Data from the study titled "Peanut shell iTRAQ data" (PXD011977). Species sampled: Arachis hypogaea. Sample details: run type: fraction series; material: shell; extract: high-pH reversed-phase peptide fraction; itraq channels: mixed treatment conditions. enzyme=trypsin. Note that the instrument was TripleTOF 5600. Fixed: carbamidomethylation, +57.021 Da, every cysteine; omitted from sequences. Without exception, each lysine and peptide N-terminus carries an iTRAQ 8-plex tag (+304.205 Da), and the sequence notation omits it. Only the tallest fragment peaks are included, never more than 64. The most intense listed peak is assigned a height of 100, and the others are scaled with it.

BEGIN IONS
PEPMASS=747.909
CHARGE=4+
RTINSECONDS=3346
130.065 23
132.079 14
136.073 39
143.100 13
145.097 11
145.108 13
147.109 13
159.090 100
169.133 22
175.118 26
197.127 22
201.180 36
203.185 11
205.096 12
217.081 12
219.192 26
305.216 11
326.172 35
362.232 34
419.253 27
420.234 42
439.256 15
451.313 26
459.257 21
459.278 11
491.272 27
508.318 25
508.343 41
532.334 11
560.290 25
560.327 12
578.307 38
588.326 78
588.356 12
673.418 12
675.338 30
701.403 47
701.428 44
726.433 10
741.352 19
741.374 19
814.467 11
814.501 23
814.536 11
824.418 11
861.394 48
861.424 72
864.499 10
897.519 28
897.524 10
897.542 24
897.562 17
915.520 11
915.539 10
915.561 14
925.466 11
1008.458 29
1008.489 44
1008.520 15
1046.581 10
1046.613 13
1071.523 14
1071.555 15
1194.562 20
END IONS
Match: DASYTTQPVELLNALGFENLGK
Estimated probability: 90%
Alternative assignments: n/a
Molecular formula: C120[13C]14H214N32[15N]2O42; Bonds covered: 8 of 21; Precursor neutral mass: 2987.607 Da
Peak labels: 136.07 imm(Y), 420.23 b1, 451.31 y1, 491.27 b2, 508.34 y2, 560.29 b3-H2O, 578.31 b3, 741.37 b4, 824.42 b5-H2O, 864.50 y5, 925.47 b6-H2O, 1071.52 b7
Looks chimeric with: GPELLTMWFGESEANVR, 3+, precursor 747.38. Ions: 175.12 y1, 588.33 b3, 675.34 y6, 915.54 b6, 1046.58 b7